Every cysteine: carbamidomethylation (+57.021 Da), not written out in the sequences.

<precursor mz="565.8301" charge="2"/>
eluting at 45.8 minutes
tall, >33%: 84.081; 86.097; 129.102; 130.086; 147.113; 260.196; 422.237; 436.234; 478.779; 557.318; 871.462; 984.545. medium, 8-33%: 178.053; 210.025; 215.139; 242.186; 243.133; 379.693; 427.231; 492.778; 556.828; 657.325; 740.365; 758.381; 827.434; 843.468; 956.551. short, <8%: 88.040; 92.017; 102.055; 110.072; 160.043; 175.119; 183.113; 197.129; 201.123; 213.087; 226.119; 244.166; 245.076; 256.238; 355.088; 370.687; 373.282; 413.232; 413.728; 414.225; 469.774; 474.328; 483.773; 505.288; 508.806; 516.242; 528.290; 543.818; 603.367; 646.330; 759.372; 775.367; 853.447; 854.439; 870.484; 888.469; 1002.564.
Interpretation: NKREETILK
Certainty: 99%
Modifications: none | Bond coverage: 6 of 8 | Taxon: Drosophila melanogaster | Neutral mass: 1129.646 Da | Stretches of unproven order: K2-E4
Fragment assignments: 84.081: K-NH3 immonium | 86.097: L/I immonium | 102.055: E immonium | 129.102: y1-H2O | 130.086: y1-NH3 | 147.113: y1 | 197.129: int(TI-H2O) | 215.139: int(TI) | 226.119: b2-NH3 | 242.186: y2-H2O | 260.196: y2 | 370.687: b6-H2O²⁺ | 373.282: y3 | 379.693: b6²⁺ | 427.231: b7-H2O²⁺ | 436.234: b7²⁺ | 474.328: y4 | 483.773: b8-H2O²⁺ | 492.778: b8²⁺ | 508.806: y8²⁺ | 516.242: int(REET) | 528.290: b4 | 556.828: prec-H2O²⁺ | 557.318: prec-NH3²⁺ | 603.367: y5 | 657.325: b5 | 740.365: b6-H2O | 758.381: b6 | 843.468: a7 | 853.447: b7-H2O | 854.439: b7-NH3 | 871.462: b7 | 956.551: a8 | 984.545: b8

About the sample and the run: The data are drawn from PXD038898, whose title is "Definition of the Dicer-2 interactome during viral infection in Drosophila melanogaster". Species of origin: Drosophila melanogaster. The proteins had been digested by trypsin. The instrument was Q Exactive.